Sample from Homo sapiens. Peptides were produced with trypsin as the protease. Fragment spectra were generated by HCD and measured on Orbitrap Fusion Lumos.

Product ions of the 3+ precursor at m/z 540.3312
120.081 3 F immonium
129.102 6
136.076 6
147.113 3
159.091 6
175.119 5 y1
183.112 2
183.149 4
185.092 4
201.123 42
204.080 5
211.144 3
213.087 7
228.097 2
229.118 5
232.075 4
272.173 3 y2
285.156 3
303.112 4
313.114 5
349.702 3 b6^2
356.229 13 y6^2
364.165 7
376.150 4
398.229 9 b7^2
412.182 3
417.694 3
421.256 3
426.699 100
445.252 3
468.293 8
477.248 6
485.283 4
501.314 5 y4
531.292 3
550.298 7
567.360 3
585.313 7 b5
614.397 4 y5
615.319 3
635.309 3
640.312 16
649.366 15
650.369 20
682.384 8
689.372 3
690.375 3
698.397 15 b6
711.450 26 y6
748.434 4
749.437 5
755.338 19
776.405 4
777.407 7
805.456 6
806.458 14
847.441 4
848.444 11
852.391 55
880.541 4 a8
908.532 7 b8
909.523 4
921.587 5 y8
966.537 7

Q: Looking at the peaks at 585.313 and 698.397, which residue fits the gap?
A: Measured gap 113.084 versus residue mass 113.084: a match to leucine or isoleucine (L/I).

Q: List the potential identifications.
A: SRPPFLPLPLTKPR (99%)

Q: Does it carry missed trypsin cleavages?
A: None present.

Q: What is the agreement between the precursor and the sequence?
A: The calculated value is m/z 540.3312, and the resulting error is -0.1 ppm.

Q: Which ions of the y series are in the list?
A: y1, y2, y4, y5, y6 and y8.